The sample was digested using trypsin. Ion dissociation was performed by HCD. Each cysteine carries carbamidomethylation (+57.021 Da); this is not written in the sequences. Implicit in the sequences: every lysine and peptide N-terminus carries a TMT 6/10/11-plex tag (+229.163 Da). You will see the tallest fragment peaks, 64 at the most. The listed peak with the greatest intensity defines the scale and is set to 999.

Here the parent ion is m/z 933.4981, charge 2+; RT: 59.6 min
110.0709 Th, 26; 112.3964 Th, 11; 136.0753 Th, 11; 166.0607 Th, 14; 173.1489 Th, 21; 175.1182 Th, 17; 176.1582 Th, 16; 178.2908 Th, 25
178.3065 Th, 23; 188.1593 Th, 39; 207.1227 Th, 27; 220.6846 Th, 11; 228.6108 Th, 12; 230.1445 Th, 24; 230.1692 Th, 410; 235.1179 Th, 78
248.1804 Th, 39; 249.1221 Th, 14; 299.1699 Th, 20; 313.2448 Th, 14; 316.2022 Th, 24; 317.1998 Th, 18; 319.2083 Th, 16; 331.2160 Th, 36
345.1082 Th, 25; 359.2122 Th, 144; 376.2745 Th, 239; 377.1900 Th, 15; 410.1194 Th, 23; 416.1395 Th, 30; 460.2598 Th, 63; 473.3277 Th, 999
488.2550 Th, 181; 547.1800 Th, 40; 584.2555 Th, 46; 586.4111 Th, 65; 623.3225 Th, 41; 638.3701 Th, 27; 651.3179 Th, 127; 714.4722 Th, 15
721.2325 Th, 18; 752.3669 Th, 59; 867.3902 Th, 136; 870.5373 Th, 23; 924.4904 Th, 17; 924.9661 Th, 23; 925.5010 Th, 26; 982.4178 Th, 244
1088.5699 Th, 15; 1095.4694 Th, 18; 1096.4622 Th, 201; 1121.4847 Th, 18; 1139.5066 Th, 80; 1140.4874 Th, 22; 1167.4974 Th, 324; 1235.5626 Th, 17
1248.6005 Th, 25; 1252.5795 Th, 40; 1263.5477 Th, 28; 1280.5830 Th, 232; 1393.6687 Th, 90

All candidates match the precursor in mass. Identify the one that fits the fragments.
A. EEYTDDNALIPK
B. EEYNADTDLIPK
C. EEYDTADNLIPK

Which one? A, EEYTDDNALIPK.

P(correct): 0.99
Explained peaks: {"136.08": "Y immonium", "230.17": "intact tag", "299.17": "int(NAL)", "331.22": "a1", "359.21": "b1", "376.27": "y1", "416.14": "int(DDNA)", "460.26": "a2", "473.33": "y2", "488.26": "b2", "586.41": "y3", "623.32": "a3", "651.32": "b3", "752.37": "b4", "867.39": "b5", "924.49": "p-18^2+", "982.42": "b6", "1096.46": "b7", "1139.51": "a8", "1167.50": "b8", "1252.58": "a9", "1263.55": "b9-17", "1280.58": "b9", "1393.67": "b10"}